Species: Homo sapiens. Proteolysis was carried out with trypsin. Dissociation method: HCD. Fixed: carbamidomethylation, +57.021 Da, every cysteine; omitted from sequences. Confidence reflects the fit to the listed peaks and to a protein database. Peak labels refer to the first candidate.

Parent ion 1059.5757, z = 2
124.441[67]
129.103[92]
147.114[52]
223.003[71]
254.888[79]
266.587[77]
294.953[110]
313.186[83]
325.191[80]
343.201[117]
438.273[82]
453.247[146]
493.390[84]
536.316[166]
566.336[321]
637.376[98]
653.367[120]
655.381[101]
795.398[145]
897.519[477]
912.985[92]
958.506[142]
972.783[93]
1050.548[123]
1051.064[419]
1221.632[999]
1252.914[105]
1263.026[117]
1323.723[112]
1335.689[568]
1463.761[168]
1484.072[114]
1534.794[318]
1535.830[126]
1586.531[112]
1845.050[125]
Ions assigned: 147.11 y1, 536.32 y4, 795.40 y6, 1221.63 y10, 1463.76 y12, 1534.79 y13, 313.19 b3, 655.38 b7, 897.52 b9, 1323.72 b13, 129.10 y1-H2O, 958.51 y17-H2O++, 453.25 b5-H2O, 566.34 b6-H2O, 637.38 b7-H2O, 653.37 b13-H2O++, 912.99 b17-H2O++, 1050.55 prec-H2O++, 1051.06 prec-NH3++, 343.20 int(GTIA)
Proposed sequence: ALQGTIAKNPETVMQFLEK [fairly confident]
Precursor mass error: +8.4 ppm | Share of listed intensity explained: 68% | From protein: Mitochondrial intermediate peptidase (MIPEP, Q99797) | Organism: Homo sapiens | Precursor neutral mass: 2117.137 Da | Residues whose order the peaks leave open: A1-Q3, G4-I6, K8-N9, P10-V13, M14-Q15, F16-E18